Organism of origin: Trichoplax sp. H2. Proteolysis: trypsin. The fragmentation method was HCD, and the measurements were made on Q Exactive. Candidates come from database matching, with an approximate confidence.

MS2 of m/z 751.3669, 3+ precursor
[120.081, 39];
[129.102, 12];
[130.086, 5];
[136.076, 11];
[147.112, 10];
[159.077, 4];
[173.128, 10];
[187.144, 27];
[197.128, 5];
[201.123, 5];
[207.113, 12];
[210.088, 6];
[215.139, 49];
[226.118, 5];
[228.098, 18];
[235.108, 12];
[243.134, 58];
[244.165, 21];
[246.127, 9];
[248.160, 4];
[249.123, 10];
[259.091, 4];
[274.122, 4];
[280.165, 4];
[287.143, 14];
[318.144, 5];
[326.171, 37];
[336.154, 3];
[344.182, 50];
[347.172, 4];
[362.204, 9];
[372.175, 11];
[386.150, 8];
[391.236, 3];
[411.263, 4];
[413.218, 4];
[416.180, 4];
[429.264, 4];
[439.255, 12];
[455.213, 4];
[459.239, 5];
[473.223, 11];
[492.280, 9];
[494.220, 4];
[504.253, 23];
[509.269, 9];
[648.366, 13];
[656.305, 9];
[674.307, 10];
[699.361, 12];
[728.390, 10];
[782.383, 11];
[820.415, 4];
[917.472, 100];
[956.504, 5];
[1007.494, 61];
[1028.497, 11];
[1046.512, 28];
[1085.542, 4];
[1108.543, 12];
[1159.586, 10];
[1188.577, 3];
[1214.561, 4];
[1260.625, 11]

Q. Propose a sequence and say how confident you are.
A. [+42.0106]-MSGEFRIETIEPGDGVTFPK
Assignment confidence: 99%
Alternatives: none in contention

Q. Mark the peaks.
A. 120.081 -> F immonium, 129.102 -> y1-H2O, 130.086 -> y1-NH3, 147.112 -> y1, 244.165 -> y2, 326.171 -> int. IET-H2O, 344.182 -> int. IET, 391.236 -> y3, 459.239 -> y9 2+, 473.223 -> int. ETIE, 492.280 -> y4, 648.366 -> y6, 820.415 -> y8, 917.472 -> y9, 1028.497 -> y10-H2O, 1046.512 -> y10, 1159.586 -> y11, 1188.577 -> b10-H2O, 1260.625 -> y12
Probable co-eluting peptide: ASSFTPQC[+57.0215]LFNTK/2 at m/z 750.86, with 159.077 -> b2, 248.160 -> y2, 362.204 -> y3, 494.220 -> b5, 509.269 -> y4, 782.383 -> y6, 1007.494 -> y8, 1108.543 -> y9